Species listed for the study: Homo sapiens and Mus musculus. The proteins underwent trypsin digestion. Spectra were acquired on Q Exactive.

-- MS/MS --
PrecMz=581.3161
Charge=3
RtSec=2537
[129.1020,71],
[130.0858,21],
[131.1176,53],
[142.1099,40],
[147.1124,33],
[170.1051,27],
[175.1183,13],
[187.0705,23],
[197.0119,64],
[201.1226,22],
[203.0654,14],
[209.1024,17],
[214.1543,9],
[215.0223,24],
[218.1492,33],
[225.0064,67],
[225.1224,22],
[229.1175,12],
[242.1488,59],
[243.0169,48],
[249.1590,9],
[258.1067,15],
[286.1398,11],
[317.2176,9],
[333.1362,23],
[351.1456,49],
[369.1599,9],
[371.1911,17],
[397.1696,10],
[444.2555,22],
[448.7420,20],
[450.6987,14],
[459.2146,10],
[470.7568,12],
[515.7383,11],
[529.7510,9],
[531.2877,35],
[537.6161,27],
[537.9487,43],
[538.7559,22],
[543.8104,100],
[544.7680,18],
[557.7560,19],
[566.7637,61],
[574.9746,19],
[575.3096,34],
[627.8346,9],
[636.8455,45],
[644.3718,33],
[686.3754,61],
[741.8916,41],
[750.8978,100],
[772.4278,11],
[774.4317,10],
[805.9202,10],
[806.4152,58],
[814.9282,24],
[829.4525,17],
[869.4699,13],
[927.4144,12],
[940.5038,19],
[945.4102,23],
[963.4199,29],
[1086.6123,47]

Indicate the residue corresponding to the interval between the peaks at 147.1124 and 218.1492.
Here the gap is 71.0368, a match for alanine (A) with its residue mass of 71.0371.

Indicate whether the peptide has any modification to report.
None.

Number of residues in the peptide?
The peptide has 16 residues.

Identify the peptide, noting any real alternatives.
IQEVGEPSKEEKAVAK
Match probability: 99%

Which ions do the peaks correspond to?
m/z 147.1124: y1
m/z 218.1492: y2
m/z 317.2176: y3
m/z 774.4317: y7
m/z 1086.6123: y10
m/z 543.8104: y10++
m/z 636.8455: y12++
m/z 686.3754: y13++
m/z 750.8978: y14++
m/z 814.9282: y15++
m/z 242.1488: b2
m/z 371.1911: b3
m/z 129.1020: y1-H2O
m/z 130.0858: y1-NH3
m/z 201.1226: y2-NH3
m/z 627.8346: y12-H2O++
m/z 741.8916: y14-H2O++
m/z 805.9202: y15-H2O++
m/z 806.4152: y15-NH3++
m/z 225.1224: b2-NH3
m/z 214.1543: a2
m/z 575.3096: parent-H2O+++
m/z 187.0705: internal-GE
m/z 229.1175: internal-EV
m/z 258.1067: internal-QE
m/z 286.1398: internal-EVG

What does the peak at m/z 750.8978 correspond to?
The signal at m/z 750.8978 is annotated y14++: the last 14 residues (EVGEPSKEEKAVAK), charge 2+.

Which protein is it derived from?
Translocation protein SEC62 (SEC62, Q99442, Homo sapiens), residues 11 to 26 (not unique: other genes encoding it, 1).

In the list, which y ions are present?
y1, y2, y3, y7, y10, y12, y13, y14 and y15.

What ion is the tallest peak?
At m/z 543.8104 the ion is y10++, which denotes the last 10 residues (PSKEEKAVAK), charge 2+.